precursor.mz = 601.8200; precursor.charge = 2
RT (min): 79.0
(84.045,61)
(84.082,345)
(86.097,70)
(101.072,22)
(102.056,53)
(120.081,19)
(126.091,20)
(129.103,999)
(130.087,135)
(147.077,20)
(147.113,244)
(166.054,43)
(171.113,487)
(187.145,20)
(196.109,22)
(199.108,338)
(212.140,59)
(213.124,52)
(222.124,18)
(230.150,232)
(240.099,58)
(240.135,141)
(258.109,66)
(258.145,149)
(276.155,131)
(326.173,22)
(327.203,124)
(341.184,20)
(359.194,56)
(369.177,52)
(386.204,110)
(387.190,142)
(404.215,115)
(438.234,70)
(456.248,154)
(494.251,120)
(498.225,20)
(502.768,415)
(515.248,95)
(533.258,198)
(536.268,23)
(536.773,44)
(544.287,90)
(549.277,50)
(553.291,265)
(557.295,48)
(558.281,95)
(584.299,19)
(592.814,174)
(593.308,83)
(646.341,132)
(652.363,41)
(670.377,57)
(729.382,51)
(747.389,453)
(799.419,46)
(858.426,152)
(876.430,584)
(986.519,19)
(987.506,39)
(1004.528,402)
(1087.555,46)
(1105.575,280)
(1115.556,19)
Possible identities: {"PTKETIEQEK": 0.99}
Modifications: none | Calculated monoisotopic mass: 1201.6190 Da | Share of listed intensity explained: 92% | Observed mass: 1201.625 Da | Residues whose order the peaks leave open: none
Ions assigned: 147.113 y1 | 276.155 y2 | 404.215 y3 | 533.258 y4 | 646.341 y5 | 747.389 y6 | 876.430 y7 | 1004.528 y8 | 502.768 y8++ | 1105.575 y9 | 553.291 y9++ | 199.108 b2 | 327.203 b3 | 456.248 b4 | 557.295 b5 | 670.377 b6 | 799.419 b7 | 129.103 y1-H2O | 130.087 y1-NH3 | 258.145 y2-H2O | 386.204 y3-H2O | 387.190 y3-NH3 | 515.248 y4-H2O | 729.382 y6-H2O | 858.426 y7-H2O | 986.519 y8-H2O | 987.506 y8-NH3 | 494.251 y8-NH3++ | 1087.555 y9-H2O | 544.287 y9-H2O++ | 438.234 b4-H2O | 652.363 b6-H2O | 171.113 a2 | 592.814 precursor-H2O++ | 593.308 precursor-NH3++ | 212.140 internal TK-H2O | 230.150 internal TK | 240.099 internal EQ-H2O | 258.109 internal EQ | 341.184 internal TKE-H2O | 359.194 internal TKE | 84.045 imm. E-H2O | 84.082 imm. K-NH3 | 86.097 imm. L/I | 101.072 imm. Q | 102.056 imm. E

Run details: Sample origin: Homo sapiens. Sample details: material: glioblastoma cell line cells. Fragmentation: HCD.